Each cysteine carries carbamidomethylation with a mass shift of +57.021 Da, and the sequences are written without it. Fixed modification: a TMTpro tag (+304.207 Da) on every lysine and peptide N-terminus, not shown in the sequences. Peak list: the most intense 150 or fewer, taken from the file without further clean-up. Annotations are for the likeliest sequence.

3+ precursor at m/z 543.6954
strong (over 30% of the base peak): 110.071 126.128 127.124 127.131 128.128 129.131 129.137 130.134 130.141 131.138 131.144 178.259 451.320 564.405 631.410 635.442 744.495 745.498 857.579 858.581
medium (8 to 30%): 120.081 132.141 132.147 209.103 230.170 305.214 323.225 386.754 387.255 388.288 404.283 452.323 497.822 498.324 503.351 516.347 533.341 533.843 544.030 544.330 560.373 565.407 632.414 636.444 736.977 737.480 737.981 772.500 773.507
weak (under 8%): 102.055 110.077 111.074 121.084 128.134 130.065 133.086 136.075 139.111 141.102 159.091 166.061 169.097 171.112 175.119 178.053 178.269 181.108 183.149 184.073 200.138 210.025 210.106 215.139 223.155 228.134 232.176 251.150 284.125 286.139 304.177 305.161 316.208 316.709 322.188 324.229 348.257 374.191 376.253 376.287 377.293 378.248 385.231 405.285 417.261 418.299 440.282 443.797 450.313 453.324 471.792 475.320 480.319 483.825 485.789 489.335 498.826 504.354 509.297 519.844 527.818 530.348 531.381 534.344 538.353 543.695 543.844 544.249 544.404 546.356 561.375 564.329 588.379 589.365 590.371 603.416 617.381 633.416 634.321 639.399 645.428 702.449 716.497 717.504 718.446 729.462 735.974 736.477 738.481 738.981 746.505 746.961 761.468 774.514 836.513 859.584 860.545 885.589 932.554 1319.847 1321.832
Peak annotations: 451.320 y1 +K, 564.405 y2 +L, 635.442 y3 +A, 772.500 y4 +H, 386.754 y4 2+, 885.589 y5 +L, 404.283 b1 +V, 503.351 b2 +V, 560.373 b3 +G, 631.410 b4 +A, 744.495 b5 +L, 857.579 b6 +L, 497.822 b7 2+ +H, 533.341 b8 2+ +A, 376.287 a1, 603.416 a4, 716.497 a5, 543.695 p 3+, 181.108 internal HA-CO, 209.103 internal HA, 223.155 internal LH-CO, 228.134 internal VGA, 251.150 internal LH, 322.188 internal LHA, 110.071 immonium H, 305.214 cleaved tag, 126.128 tag reporter, 127.124 tag reporter, 127.131 tag reporter, 128.128 tag reporter, 128.134 tag reporter, 129.131 tag reporter, 129.137 tag reporter, 130.134 tag reporter, 130.141 tag reporter, 131.138 tag reporter, 131.144 tag reporter, 132.141 tag reporter, 132.147 tag reporter, 111.074 immonium H isotope, 210.106 internal HA isotope, 377.293 a1 isotope, 387.255 y4 2+ isotope, 405.285 b1 isotope, 452.323 y1 isotope, 453.324 y1 2nd isotope, 498.324 b7 2+ isotope, 498.826 b7 2+ 2nd isotope, 504.354 b2 isotope, 533.843 b8 2+ isotope, 534.344 b8 2+ 2nd isotope, 561.375 b3 isotope, 565.407 y2 isotope, 632.414 b4 isotope, 633.416 b4 2nd isotope, 636.444 y3 isotope, 717.504 a5 isotope, 745.498 b5 isotope, 746.505 b5 2nd isotope, 773.507 y4 isotope, 774.514 y4 2nd isotope, 858.581 b6 isotope, 859.584 b6 2nd isotope
Peptide matches: {"VVGALLHALK": "very strong"}
Mods: only the fixed ones
Monoisotopic mass: 1628.0634 Da
Precursor error: +0.6 ppm
Backbone bonds with an ion: 9 of 9
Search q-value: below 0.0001
Species: Mus musculus
Observed mass: 1628.064 Da
Residues whose order the peaks leave open: none

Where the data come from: organism=Mus musculus. Experimental condition: material: heart. Digestion was done with trypsin. Instrument and fragmentation method: Orbitrap Fusion Lumos, HCD.